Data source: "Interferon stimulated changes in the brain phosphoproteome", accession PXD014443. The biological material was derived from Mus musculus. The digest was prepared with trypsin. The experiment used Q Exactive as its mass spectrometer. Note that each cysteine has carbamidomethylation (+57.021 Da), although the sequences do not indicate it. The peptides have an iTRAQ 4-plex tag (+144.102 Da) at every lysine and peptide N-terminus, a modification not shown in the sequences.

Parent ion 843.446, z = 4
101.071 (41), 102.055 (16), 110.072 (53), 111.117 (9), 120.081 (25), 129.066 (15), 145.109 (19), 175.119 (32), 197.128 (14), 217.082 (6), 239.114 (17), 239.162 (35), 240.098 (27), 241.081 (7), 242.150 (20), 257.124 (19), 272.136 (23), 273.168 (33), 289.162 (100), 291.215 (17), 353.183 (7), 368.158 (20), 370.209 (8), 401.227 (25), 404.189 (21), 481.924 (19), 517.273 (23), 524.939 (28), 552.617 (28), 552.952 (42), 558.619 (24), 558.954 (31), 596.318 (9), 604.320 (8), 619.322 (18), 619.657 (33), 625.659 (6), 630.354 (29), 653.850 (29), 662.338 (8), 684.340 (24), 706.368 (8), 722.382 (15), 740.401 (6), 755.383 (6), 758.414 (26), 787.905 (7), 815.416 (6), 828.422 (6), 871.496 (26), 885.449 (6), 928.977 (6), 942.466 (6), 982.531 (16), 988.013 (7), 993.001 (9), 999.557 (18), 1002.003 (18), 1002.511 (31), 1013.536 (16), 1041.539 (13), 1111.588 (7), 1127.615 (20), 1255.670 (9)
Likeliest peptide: QQPADAAARPGVHETLSEIQQQLQLLDNR
Assignment confidence: secure, 99%
Matched intensity: 70%
Bond coverage: 21 of 28
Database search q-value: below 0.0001
Source protein: EMILIN-1 (Emilin1, Q99K41)
Location: 224-252
Taxon: Mus musculus
Measured neutral mass: 3369.755 Da
Residues whose order the peaks leave open: P3-D5, A7-G11, S17-E18
Fragment ions: imm Q (101.071) | imm E (102.055) | imm H (110.072) | tag ion (145.109) | y1 (175.119) | int(SE) (217.082) | int(IQ) (242.150) | int(QQ) (257.124) | y2-17 (272.136) | b1 (273.168) | y2 (289.162) | int(HET) (368.158) | int(IQQ) (370.209) | b2 (401.227) | y3 (404.189) | b13^3 (481.924) | y4 (517.273) | b14^3 (524.939) | b15^3 (558.619) | b15^3 13C (558.954) | b16^3 (596.318) | b11^2 (604.320) | y5 (630.354) | b12^2 (653.850) | b5 (684.340) | b13^2 (722.382) | y6-18 (740.401) | b6 (755.383) | y6 (758.414) | b15-18^2 (828.422) | y7 (871.496) | b16-17^2 (885.449) | b17-17^2 (928.977) | y8-17 (982.531) | b18-18^2 (993.001) | y8 (999.557) | b18^2 (1002.003) | b18^2 13C (1002.511) | y9 (1127.615) | y10 (1255.670)